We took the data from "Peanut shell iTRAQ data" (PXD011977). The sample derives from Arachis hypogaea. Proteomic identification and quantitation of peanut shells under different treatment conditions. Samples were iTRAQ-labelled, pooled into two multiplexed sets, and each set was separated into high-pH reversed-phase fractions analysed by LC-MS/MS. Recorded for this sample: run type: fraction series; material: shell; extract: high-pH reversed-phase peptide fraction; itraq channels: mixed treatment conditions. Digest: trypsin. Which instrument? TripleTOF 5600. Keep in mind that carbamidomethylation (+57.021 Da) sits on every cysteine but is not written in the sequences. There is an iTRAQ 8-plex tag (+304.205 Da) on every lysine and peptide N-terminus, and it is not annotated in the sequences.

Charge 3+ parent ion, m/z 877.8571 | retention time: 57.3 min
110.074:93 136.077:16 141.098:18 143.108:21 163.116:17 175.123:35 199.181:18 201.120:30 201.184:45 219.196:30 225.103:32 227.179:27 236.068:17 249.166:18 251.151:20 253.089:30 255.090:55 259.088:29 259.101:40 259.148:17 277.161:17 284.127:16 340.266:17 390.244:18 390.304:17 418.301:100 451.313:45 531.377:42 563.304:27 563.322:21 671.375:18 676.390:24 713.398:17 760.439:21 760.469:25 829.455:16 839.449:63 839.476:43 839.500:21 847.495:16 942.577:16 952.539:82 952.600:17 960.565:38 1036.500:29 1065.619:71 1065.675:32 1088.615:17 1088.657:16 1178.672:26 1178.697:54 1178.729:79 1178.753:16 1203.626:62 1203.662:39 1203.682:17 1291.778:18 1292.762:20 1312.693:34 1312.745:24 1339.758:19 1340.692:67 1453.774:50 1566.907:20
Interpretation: LINDSLQDHLLLLYLSSITR [99%]
Elemental formula: C112[13C]7H199N30[15N]O35; Cleavages seen: 15 of 19; From protein: Eukaryotic translation initiation factor 3 subunit F (Ahy_A10g049714, A0A444X2Q0); Taxon: Arachis hypogaea; Neutral mass: 2630.549 Da; Order taken from the database: N3-D4, S16-I18, T19-R20
Peak identities: 110.074 Imm-H, 136.077 Imm-Y, 201.120 SL internal, 253.089 DH internal, 390.304 a1, 418.301 b1, 531.377 b2, 563.322 y5, 676.390 y6, 760.439 b4, 829.455 b5-H2O, 839.449 y7, 847.495 b5, 952.539 y8, 960.565 b6, 1065.619 y9, 1088.615 b7, 1178.672 b18²⁺, 1178.729 y10, 1203.662 b8, 1291.778 y11, 1340.692 b9, 1453.774 b10, 1566.907 b11